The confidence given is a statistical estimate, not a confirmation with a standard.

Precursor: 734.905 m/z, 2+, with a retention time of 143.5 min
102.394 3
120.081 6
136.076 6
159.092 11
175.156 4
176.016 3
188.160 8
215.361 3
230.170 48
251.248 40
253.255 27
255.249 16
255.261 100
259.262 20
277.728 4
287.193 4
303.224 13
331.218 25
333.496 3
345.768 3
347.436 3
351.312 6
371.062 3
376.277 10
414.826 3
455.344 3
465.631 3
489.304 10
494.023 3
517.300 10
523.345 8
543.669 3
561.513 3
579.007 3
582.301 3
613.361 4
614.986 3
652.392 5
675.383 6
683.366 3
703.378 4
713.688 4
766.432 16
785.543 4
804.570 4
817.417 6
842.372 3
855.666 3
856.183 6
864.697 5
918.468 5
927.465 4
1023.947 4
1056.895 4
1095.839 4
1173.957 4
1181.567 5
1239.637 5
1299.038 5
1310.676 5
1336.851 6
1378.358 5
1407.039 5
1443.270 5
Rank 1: (tmt)-TWWNEFK(tmt) (0.98)
Modified residues: a TMT 6/10/11-plex tag on the N-terminus and a TMT 6/10/11-plex tag on K7 | Chemical formula: C66[13C]8H103N13[15N]2O16 | Calculated monoisotopic mass: 1467.7916 Da | Share of listed intensity explained: 32% | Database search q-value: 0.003 | Neutral mass: 1467.795 Da
Peaks accounted for:
102.394 3 unknown
120.081 6 imm(F)
136.076 6 unknown
159.092 11 imm(W)
175.156 4 unknown
176.016 3 unknown
188.160 8 unknown
215.361 3 unknown
230.170 48 cleaved tag
251.248 40 unknown
253.255 27 unknown
255.249 16 unknown
255.261 100 unknown
259.262 20 unknown
277.728 4 unknown
287.193 4 unknown
303.224 13 a1+
331.218 25 b1+
333.496 3 unknown
345.768 3 unknown
347.436 3 unknown
351.312 6 unknown
371.062 3 unknown
376.277 10 y1+
414.826 3 unknown
455.344 3 unknown
465.631 3 unknown
489.304 10 a2+
494.023 3 unknown
517.300 10 b2+
523.345 8 y2+
543.669 3 unknown
561.513 3 unknown
579.007 3 unknown
582.301 3 unknown
613.361 4 unknown
614.986 3 unknown
652.392 5 y3+
675.383 6 a3+
683.366 3 unknown
703.378 4 b3+
713.688 4 unknown
766.432 16 y4+
785.543 4 unknown
804.570 4 unknown
817.417 6 b4+
842.372 3 unknown
855.666 3 unknown
856.183 6 unknown
864.697 5 unknown
918.468 5 unknown
927.465 4 unknown
1023.947 4 unknown
1056.895 4 unknown
1095.839 4 unknown
1173.957 4 unknown
1181.567 5 unknown
1239.637 5 unknown
1299.038 5 unknown
1310.676 5 unknown
1336.851 6 unknown
1378.358 5 unknown
1407.039 5 unknown
1443.270 5 unknown

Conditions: Species of origin: Mytilus galloprovincialis. Conditions of this sample: run type: fraction series; material: hemocytes; tmt mix: 5 control and 5 Vibrio splendidus infected pools; fraction: high pH fraction 8. Enzyme used for proteolysis: trypsin. Note that the instrument was LTQ Orbitrap Elite.